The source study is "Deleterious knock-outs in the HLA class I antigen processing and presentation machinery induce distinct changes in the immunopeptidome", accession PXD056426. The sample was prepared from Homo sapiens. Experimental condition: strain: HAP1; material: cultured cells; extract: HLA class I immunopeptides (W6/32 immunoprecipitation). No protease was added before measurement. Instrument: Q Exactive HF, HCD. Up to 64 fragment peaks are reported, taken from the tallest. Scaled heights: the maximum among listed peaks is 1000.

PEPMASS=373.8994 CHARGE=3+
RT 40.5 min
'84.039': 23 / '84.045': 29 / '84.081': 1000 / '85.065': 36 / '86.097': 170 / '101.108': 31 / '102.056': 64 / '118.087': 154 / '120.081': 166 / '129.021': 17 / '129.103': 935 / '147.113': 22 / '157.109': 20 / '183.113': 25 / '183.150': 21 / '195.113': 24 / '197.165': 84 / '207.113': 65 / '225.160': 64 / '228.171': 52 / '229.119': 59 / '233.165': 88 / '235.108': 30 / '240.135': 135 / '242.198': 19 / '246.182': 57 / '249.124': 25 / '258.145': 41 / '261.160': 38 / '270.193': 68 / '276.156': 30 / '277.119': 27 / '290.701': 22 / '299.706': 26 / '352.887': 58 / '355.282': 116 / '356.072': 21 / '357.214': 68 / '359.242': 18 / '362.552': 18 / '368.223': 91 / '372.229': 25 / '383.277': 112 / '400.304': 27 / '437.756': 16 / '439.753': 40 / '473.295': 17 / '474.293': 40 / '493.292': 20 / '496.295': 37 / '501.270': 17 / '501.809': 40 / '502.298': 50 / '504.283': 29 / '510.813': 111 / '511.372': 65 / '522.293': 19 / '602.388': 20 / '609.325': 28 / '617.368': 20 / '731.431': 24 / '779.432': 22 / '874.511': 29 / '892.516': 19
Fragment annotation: 84.05 [imm(E-H2O)] | 84.08 [imm(K-NH3)] | 86.10 [imm(L/I)] | 101.11 [imm(K)] | 102.06 [imm(E)] | 118.09 [y1] | 120.08 [imm(F)] | 228.17 [y2-H2O] | 242.20 [a2] | 246.18 [y2] | 270.19 [b2] | 290.70 [b5-H2O²⁺] | 299.71 [b5²⁺] | 355.28 [a3] | 357.21 [y3-H2O] | 368.22 [precursor-NH3³⁺] | 383.28 [b3] | 473.30 [y8-H2O²⁺] | 493.29 [b8-NH3²⁺] | 501.81 [b8²⁺] | 504.28 [y4-H2O] | 511.37 [b4] | 522.29 [y4] | 609.33 [y5] | 874.51 [b7]
Rank 1: RLIKSFEKV (very likely, 85%); or KLFEKVKEV (long shot, 5%)
Mods: none
Molecular formula: C52H90N14O13
Calculated mass: 1118.6812 Da
Explained intensity: 51%
Precursor neutral mass: 1118.676 Da
Residues the ladder does not order: R1-L2, F6-E7